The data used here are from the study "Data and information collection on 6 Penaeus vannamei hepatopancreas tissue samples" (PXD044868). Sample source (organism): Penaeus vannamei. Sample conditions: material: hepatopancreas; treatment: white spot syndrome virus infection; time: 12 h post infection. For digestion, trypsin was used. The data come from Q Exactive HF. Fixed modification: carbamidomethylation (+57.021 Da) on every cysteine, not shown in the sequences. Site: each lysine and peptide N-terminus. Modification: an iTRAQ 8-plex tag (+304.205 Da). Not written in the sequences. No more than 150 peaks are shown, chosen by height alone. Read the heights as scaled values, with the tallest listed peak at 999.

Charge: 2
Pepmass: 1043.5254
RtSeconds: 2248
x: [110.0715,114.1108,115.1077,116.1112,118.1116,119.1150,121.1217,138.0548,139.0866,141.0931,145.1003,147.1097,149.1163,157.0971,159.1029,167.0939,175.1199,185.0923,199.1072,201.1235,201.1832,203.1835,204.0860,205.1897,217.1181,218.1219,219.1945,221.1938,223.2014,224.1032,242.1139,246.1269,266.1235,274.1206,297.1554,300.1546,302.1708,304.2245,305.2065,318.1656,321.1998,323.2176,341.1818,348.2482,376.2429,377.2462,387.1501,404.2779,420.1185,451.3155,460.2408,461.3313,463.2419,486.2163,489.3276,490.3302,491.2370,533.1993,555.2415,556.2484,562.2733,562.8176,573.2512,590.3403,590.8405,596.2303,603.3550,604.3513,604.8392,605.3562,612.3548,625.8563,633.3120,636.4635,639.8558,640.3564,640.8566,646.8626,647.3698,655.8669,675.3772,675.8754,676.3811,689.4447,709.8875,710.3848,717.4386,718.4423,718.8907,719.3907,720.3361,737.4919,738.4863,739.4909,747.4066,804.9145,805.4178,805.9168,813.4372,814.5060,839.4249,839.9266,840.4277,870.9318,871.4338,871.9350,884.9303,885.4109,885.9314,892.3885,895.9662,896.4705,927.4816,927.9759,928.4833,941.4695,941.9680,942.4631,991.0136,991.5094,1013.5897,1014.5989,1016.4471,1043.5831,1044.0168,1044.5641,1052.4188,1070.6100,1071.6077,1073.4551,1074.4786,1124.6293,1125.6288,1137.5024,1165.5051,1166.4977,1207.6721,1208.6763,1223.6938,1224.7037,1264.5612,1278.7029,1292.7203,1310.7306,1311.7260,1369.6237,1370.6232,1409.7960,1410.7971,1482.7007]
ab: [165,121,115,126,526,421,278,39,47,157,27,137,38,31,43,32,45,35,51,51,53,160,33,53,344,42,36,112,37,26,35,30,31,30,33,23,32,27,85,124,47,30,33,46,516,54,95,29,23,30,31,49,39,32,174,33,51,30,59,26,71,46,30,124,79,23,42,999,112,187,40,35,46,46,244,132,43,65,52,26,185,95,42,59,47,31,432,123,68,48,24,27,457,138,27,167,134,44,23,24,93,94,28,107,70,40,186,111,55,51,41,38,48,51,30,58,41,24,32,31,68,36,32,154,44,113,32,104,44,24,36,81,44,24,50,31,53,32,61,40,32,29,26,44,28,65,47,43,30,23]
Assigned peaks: 1016.4471 -> y10, 1073.4551 -> y11, 1369.6237 -> y14, 1482.7007 -> y15, 376.2429 -> b1, 489.3276 -> b2, 604.3513 -> b3, 717.4386 -> b4, 814.5060 -> b5, 1013.5897 -> b7, 1070.6100 -> b8, 1207.6721 -> b9, 1278.7029 -> b10, 639.8558 -> b10^2, 675.3772 -> b11^2, 718.8907 -> b12^2, 747.4066 -> b13^2, 804.9145 -> b14^2, 884.9303 -> b15^2, 941.4695 -> b16^2, 991.0136 -> b17^2, 709.8875 -> b12-H2O^2, 348.2482 -> a1, 461.3313 -> a2, 689.4447 -> a4, 246.1269 -> CI-CO internal, 266.1235 -> GHA internal, 274.1206 -> CI internal, 297.1554 -> PAQ internal, 420.1185 -> SGDC internal, 491.2370 -> PAQGH internal, 562.2733 -> PAQGHA internal, 110.0715 -> imm H, 114.1108 -> tag reporter, 115.1077 -> tag reporter, 116.1112 -> tag reporter, 118.1116 -> tag reporter, 119.1150 -> tag reporter, 121.1217 -> tag reporter, 377.2462 -> b1 M+1, 490.3302 -> b2 M+1, 605.3562 -> b3 M+1, 640.3564 -> b10^2 M+1, 640.8566 -> b10^2 M+2, 675.8754 -> b11^2 M+1, 676.3811 -> b11^2 M+2, 710.3848 -> b12-H2O^2 M+1, 718.4423 -> b4 M+1, 719.3907 -> b12^2 M+1, 805.4178 -> b14^2 M+1, 805.9168 -> b14^2 M+2, 941.9680 -> b16^2 M+1, 942.4631 -> b16^2 M+2, 991.5094 -> b17^2 M+1, 1014.5989 -> b7 M+1, 1071.6077 -> b8 M+1, 1208.6763 -> b9 M+1, 1370.6232 -> y14 M+1
Candidate peptides:
1) AIDIPAQGHAASGDCIVS, almost certain
Chemical formula: C81[13C]7H144N25[15N]O30S
Monoisotopic mass: 2085.0468 Da
Precursor mass error: -5.0 ppm
Explained intensity: 55%
Bond coverage: 16 of 17
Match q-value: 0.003
Neutral mass: 2085.036 Da
Order taken from the database: A6-Q7